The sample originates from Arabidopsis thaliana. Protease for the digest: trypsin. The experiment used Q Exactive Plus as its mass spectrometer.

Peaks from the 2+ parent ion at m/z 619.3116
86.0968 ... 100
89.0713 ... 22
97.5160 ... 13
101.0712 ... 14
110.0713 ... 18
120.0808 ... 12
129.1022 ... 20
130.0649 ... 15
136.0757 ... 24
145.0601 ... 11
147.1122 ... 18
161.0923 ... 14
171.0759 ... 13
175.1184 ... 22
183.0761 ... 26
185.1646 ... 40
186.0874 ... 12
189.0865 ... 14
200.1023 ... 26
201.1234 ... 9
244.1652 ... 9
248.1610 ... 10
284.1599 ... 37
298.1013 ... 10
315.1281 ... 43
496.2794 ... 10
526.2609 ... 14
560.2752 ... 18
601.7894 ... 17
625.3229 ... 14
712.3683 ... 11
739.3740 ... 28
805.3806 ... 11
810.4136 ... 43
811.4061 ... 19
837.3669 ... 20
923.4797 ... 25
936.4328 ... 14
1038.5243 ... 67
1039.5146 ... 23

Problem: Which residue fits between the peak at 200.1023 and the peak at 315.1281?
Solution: The residue matching the gap of 115.0258 is aspartate (D), residue mass 115.0269.

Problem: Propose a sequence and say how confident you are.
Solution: AQDLANVTSYR
Certainty: confident

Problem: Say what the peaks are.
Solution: 86.0968 -> Imm-L/I; 101.0712 -> Imm-Q; 136.0757 -> Imm-Y; 161.0923 -> internal TS-CO; 171.0759 -> internal TS-H2O; 175.1184 -> y1; 183.0761 -> b2-NH3; 186.0874 -> internal AN; 189.0865 -> internal TS; 200.1023 -> b2; 201.1234 -> internal VT; 298.1013 -> b3-NH3; 315.1281 -> b3; 526.2609 -> y4; 625.3229 -> y5; 712.3683 -> b7; 739.3740 -> y6; 810.4136 -> y7; 923.4797 -> y8; 1038.5243 -> y9

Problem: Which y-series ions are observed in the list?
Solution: y1, y4, y5, y6, y7, y8 and y9.

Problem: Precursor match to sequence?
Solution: The m/z should be 619.3122 in theory, so the error is -1.0 ppm.